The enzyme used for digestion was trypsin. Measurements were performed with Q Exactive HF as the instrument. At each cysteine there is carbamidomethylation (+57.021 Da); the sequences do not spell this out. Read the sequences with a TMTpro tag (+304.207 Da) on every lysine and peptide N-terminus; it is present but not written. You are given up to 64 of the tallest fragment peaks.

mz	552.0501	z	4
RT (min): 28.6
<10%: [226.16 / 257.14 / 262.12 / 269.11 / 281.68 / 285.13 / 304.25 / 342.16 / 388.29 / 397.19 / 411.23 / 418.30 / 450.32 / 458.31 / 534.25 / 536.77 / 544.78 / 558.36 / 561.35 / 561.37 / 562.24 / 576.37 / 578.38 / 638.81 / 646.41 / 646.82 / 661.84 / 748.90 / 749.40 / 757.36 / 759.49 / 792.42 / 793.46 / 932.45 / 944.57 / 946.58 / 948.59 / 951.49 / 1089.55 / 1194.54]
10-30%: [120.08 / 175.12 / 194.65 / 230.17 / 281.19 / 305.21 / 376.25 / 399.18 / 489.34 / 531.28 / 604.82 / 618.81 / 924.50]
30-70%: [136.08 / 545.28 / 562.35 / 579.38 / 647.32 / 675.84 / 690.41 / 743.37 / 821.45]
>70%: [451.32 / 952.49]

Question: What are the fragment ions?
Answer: 120.08: immonium F | 136.08: immonium Y | 226.16: y1(2+) | 257.14: internal-HF-28 | 262.12: internal-FGG | 269.11: internal-MH | 281.68: y2-17(2+) | 285.13: internal-HF | 305.21: cleaved tag | 342.16: internal-HFG | 376.25: b1 | 399.18: internal-HFGG | 451.32: y1 | 489.34: b2 | 536.77: b7-17(2+) | 545.28: b7(2+) | 558.36: b3-18 | 561.37: y2-18 | 562.35: y2-17 | 576.37: b3 | 579.38: y2 | 618.81: b8(2+) | 638.81: b9-17(2+) | 647.32: b9(2+) | 675.84: b10(2+) | 690.41: b4 | 757.36: b11(2+) | 793.46: a5 | 821.45: b5 | 924.50: a6 | 952.49: b6 | 1089.55: b7

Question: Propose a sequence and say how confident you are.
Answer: ALSNMMHFGGYIQK (confident)

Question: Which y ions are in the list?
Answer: y1 and y2.

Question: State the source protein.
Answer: Troponin T, cardiac muscle (Tnnt2, P50752), residues 190 to 203.

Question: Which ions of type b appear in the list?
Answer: b1, b2, b3, b4, b5, b6, b7, b8, b9, b10 and b11.